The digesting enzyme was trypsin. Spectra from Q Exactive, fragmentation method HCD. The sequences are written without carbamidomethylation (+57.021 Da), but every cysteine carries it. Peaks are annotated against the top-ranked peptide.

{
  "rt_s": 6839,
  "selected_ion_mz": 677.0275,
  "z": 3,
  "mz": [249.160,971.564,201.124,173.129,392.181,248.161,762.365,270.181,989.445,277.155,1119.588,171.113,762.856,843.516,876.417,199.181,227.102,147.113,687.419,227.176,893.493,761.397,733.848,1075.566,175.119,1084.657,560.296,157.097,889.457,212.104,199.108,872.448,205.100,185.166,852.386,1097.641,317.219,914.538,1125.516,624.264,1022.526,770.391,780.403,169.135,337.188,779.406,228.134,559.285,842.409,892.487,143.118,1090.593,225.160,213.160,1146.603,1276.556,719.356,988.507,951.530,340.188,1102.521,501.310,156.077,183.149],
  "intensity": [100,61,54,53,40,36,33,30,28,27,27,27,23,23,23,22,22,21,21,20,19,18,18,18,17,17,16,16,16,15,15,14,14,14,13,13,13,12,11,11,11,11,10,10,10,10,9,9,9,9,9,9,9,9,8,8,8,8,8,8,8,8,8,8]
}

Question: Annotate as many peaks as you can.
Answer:
y1	147.113
y3	317.219
y7	761.397
y8	889.457
y10	1075.566
y11	1146.603
b2	201.124
b5	559.285
b7	770.391
y8-NH3	872.448
a2	173.129

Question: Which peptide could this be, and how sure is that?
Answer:
* TVLMNPNIASVQTN(deam)EVGLK (very likely, 95%)

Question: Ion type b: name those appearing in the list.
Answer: b2, b5 and b7.

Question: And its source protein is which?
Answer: Carbamoyl-phosphate synthase [ammonia], mitochondrial (Cps1, P07756), residues 459 to 477.

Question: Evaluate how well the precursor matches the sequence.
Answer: Error +2.2 ppm vs. calculated m/z 677.0260.